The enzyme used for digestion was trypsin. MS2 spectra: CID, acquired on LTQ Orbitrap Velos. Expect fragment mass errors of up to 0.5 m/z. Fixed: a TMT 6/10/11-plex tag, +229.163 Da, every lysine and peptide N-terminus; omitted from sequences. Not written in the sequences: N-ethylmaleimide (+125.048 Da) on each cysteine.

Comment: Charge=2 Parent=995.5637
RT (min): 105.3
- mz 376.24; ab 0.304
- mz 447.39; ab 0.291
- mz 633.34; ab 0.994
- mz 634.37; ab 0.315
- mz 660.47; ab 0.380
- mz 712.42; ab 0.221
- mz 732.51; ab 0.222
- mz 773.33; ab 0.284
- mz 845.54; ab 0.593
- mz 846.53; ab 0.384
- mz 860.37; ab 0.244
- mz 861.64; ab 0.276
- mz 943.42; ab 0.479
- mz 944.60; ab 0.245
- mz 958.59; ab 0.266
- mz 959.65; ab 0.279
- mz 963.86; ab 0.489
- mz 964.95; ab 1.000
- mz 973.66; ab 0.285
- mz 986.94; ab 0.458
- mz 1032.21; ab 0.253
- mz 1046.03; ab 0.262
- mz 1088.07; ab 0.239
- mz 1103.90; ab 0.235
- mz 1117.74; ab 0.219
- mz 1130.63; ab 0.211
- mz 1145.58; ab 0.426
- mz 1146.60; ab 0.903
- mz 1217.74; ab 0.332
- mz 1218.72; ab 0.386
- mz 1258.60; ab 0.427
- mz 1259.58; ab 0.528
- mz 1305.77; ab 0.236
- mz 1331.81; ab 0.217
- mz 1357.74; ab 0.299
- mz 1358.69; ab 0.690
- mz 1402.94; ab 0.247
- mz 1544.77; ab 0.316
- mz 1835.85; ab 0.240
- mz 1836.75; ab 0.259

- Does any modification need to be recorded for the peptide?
  No.

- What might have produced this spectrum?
  CMALSTAILVGEAK (confident, 99%)

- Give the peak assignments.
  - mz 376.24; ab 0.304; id y1
- mz 447.39; ab 0.291; id y2
- mz 633.34; ab 0.994; id y4
- mz 634.37; ab 0.315; id y4 isotope
- mz 660.47; ab 0.380; id b3
- mz 712.42; ab 0.221; id ?
- mz 732.51; ab 0.222; id y5
- mz 773.33; ab 0.284; id b4
- mz 845.54; ab 0.593; id y6
- mz 846.53; ab 0.384; id y6 isotope
- mz 860.37; ab 0.244; id b5
- mz 861.64; ab 0.276; id ?
- mz 943.42; ab 0.479; id b6-H2O
- mz 944.60; ab 0.245; id b6-H2O isotope
- mz 958.59; ab 0.266; id y7
- mz 959.65; ab 0.279; id ?
- mz 963.86; ab 0.489; id ?
- mz 964.95; ab 1.000; id ?
- mz 973.66; ab 0.285; id ?
- mz 986.94; ab 0.458; id prec-H2O++
- mz 1032.21; ab 0.253; id ?
- mz 1046.03; ab 0.262; id ?
- mz 1088.07; ab 0.239; id ?
- mz 1103.90; ab 0.235; id ?
- mz 1117.74; ab 0.219; id ?
- mz 1130.63; ab 0.211; id y9
- mz 1145.58; ab 0.426; id b8
- mz 1146.60; ab 0.903; id ?
- mz 1217.74; ab 0.332; id y10
- mz 1218.72; ab 0.386; id ?
- mz 1258.60; ab 0.427; id b9
- mz 1259.58; ab 0.528; id ?
- mz 1305.77; ab 0.236; id ?
- mz 1331.81; ab 0.217; id ?
- mz 1357.74; ab 0.299; id b10
- mz 1358.69; ab 0.690; id ?
- mz 1402.94; ab 0.247; id ?
- mz 1544.77; ab 0.316; id ?
- mz 1835.85; ab 0.240; id ?
- mz 1836.75; ab 0.259; id ?

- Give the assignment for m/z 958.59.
  mz=958.59; ion=y7; description=the last 7 residues (ILVGEAK), charge 1+

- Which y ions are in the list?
  y1, y2, y4, y5, y6, y7, y9 and y10.